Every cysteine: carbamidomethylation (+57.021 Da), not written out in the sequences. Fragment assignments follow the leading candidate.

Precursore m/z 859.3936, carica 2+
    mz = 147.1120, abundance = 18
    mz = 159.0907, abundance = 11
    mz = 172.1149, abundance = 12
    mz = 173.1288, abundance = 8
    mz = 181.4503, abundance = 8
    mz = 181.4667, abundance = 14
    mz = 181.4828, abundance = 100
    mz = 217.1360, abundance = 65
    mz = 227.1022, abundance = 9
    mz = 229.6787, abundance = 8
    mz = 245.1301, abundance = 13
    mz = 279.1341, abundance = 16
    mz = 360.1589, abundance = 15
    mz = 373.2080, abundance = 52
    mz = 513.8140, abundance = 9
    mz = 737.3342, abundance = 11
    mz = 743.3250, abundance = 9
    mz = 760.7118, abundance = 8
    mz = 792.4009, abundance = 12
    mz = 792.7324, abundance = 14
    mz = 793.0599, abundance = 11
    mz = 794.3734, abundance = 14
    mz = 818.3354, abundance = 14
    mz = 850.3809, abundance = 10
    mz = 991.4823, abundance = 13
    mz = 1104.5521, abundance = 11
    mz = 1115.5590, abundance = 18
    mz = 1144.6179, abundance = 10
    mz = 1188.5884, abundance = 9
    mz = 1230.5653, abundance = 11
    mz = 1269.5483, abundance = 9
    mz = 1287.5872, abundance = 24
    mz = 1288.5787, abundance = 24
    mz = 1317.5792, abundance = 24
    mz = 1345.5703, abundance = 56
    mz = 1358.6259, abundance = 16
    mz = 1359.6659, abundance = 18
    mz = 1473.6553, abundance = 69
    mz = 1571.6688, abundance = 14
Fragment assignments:
147.1120,y1
217.1360,a2
227.1022,internal PE
245.1301,b2
360.1589,b3
373.2080,y3
737.3342,y13^2
818.3354,y6
850.3809,precursor-H2O^2
1230.5653,y10
1287.5872,y11
1317.5792,a12
1345.5703,b12
1358.6259,y12
1473.6553,y13
1571.6688,b14
Peptide: MIDAGDALIYMEPEK with a sodium ion in place of a proton (+21.982 Da); the site is not settled 0.90
Source protein: Leucine--tRNA ligase, cytoplasmic (LARS1, Q9P2J5) | Location: 498-512 | Organism: Homo sapiens | Neutral mass: 1716.773 Da

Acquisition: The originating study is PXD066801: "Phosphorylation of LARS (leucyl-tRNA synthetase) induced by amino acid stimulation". Sample organism: Homo sapiens. Recorded for this sample: strain: HEK293T; material: cells; genotype: overexpression of FLAG-tagged LARS; extract: anti-FLAG affinity purification, in-gel digest of LARS band. Enzymatic digestion was performed using trypsin. MS/MS acquired on Orbitrap Eclipse.